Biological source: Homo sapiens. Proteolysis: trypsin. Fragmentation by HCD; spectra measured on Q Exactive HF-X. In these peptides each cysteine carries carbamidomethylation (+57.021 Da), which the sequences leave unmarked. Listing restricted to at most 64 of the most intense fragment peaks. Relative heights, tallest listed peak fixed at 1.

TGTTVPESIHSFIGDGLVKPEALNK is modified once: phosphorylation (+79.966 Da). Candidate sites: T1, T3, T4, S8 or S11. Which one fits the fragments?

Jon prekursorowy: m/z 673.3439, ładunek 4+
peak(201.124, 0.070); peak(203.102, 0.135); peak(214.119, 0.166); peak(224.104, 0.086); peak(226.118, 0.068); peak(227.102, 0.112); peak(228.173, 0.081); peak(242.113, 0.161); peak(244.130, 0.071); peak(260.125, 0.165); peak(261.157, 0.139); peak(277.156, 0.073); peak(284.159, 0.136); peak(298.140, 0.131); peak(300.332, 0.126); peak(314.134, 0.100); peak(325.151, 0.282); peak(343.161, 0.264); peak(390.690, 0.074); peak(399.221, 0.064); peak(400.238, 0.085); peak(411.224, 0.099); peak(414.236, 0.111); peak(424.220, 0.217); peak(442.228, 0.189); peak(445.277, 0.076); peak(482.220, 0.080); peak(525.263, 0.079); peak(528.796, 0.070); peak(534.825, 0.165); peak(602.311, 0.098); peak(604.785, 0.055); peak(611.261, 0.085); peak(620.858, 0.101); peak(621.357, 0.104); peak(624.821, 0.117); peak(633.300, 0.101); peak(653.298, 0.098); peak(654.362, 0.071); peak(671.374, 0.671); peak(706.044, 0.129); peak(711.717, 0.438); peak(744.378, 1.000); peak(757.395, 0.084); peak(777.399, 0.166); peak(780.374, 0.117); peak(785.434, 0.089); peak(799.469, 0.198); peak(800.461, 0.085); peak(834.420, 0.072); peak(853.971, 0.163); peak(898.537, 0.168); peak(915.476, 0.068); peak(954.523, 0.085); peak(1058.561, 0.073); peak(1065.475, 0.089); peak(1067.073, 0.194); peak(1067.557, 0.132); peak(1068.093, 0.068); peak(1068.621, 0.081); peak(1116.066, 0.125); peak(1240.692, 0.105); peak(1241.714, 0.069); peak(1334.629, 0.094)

The answer is S11, corresponding to TGTTVPESIHS(ph)FIGDGLVKPEALNK. Supporting ion data: y16(3+) at 602.311 and y15(2+) at 834.420. Fit: S11, not S8. S11, not T4, is consistent with y20(3+) at 744.378, y21(3+) at 777.399 and y20(2+) at 1116.066. On the basis of b3 at 260.125, y20(3+) at 744.378 and y21(3+) at 777.399, the site that fits is S11, not T3.

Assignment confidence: 98%
Peak labels:
201.124 internal TV
203.102 internal TT
227.102 internal PE
228.173 internal VK
242.113 b3-H2O
244.130 y2-NH3
260.125 b3
261.157 y2
298.140 internal PEA
314.134 internal PES
343.161 b4-H2O
400.238 y7(2+)
411.224 internal PEAL
414.236 y12(3+)
442.228 b5-H2O
445.277 y4
534.825 y10(2+)
602.311 y16(3+)
671.374 y6
744.378 y20(3+)
777.399 y21(3+)
785.434 y15-H3PO4(2+)
799.469 y7
834.420 y15(2+)
853.971 y16-H3PO4(2+)
898.537 y8
1067.073 y20-H3PO4(2+)
1116.066 y20(2+)
1240.692 y12